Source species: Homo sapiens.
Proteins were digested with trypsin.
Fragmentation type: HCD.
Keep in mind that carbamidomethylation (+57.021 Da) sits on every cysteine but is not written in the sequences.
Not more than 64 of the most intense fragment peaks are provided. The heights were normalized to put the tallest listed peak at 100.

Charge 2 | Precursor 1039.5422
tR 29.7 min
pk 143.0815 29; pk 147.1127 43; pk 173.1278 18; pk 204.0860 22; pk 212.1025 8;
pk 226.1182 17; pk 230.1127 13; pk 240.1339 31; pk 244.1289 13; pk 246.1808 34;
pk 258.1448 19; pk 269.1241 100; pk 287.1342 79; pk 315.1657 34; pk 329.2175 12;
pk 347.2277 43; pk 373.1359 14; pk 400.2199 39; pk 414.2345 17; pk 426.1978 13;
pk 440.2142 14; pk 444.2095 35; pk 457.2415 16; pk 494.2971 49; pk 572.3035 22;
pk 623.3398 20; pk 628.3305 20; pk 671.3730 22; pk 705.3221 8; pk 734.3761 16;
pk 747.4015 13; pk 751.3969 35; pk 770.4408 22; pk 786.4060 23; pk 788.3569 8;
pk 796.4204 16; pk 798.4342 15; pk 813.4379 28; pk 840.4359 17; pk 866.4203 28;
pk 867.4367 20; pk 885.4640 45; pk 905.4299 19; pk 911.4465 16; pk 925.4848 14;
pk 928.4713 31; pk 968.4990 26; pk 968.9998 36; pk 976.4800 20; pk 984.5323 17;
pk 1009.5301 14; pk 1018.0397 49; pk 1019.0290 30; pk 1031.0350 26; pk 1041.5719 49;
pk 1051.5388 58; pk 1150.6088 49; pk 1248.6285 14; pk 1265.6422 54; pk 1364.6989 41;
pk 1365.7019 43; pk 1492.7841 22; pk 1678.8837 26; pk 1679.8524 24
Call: [Carbamyl]-VSGLGEKVDVGKDQEFTVK, 99%
Modifications: carbamylation on the N-terminus
Chemical formula: C90H148N24O32
Calculated mass: 2077.0691 Da
Precursor error: +0.3 ppm
Bonds covered: 17 of 18
Species: Homo sapiens
Neutral mass: 2077.070 Da
Order not shown by the fragments: G11-K12
Fragment matches:
* 269.1241 = b(3)-H2O
* 287.1342 = b(3)
* 1051.5388 = y(9)
* 1265.6422 = y(11)
* 1150.6088 = y(10)
* 494.2971 = y(4)
* 1365.7019 = y(12) 13C
* 147.1127 = y(1)
* 347.2277 = y(3)
* 1364.6989 = y(12)
* 400.2199 = b(4)
* 968.9998 = y(18)++ 13C
* 751.3969 = y(6)
* 315.1657 = internal-GEK
* 246.1808 = y(2)
* 240.1339 = internal-EK-H2O
* 928.4713 = b(9)
* 143.0815 = b(1)
* 813.4379 = b(8)
* 866.4203 = y(7)
* 1031.0350 = precursor-NH3++
* 968.4990 = y(18)++
* 1492.7841 = y(13)
* 623.3398 = y(5)
* 258.1448 = internal-EK
* 414.2345 = internal-GEKV
* 734.3761 = y(6)-NH3
* 796.4204 = b(8)-NH3
* 457.2415 = b(5)
* 911.4465 = b(9)-NH3
* 1009.5301 = b(10)-H2O
* 373.1359 = internal-DQE
* 230.1127 = b(2)
* 244.1289 = internal-KD
* 329.2175 = y(3)-H2O
* 212.1025 = b(2)-H2O